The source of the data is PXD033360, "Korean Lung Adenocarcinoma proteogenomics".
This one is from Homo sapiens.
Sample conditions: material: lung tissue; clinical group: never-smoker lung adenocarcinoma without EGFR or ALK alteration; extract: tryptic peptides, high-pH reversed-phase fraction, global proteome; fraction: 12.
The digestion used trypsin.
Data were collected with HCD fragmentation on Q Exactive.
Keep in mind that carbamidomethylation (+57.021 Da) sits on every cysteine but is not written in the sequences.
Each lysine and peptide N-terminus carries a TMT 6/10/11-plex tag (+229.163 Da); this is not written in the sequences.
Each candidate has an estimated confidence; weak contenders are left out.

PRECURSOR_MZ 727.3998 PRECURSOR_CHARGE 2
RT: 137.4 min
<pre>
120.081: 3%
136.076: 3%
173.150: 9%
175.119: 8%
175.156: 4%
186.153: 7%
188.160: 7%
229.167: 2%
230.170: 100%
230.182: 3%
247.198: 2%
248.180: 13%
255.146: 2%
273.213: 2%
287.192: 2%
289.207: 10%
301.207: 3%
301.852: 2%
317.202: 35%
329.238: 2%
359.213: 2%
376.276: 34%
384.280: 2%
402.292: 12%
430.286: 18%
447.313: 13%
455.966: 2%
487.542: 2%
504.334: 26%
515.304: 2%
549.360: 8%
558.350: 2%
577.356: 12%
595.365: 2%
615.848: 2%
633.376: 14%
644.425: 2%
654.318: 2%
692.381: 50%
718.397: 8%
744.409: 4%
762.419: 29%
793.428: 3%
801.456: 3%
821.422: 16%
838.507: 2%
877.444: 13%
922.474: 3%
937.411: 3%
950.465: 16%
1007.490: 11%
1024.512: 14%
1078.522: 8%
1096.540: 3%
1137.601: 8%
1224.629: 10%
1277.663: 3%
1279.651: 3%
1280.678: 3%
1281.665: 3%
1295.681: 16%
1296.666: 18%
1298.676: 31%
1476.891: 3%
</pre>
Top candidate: SLFDEEGAK [0.99]
Mods: only the fixed ones
Chemical formula: C59[13C]8H106N12[15N]2O21
Explained intensity: 71%
Bonds covered: 8 of 8
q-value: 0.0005
Neutral mass: 1452.785 Da
Cleavage: one end was not made by the enzyme
Order not shown by the fragments: none
Identified fragments: cleaved tag = 230.170; b4+ = 692.381; b1+ = 317.202; y1+ = 376.276; y5+ = 762.419; y3+ = 504.334; b2+ = 430.286; b6+ = 950.465; b5+ = 821.422; y4+ = 633.376; y7+ = 1024.512; y6+ = 877.444; y2+ = 447.313; b3+ = 577.356; a2+ = 402.292; b7+ = 1007.490; a1+ = 289.207; a3+ = 549.360; precursor-H2O++ = 718.397; b8+ = 1078.522; y8+ = 1137.601; y5-H2O+ = 744.409; a5+ = 793.428; Imm-F = 120.081; a6+ = 922.474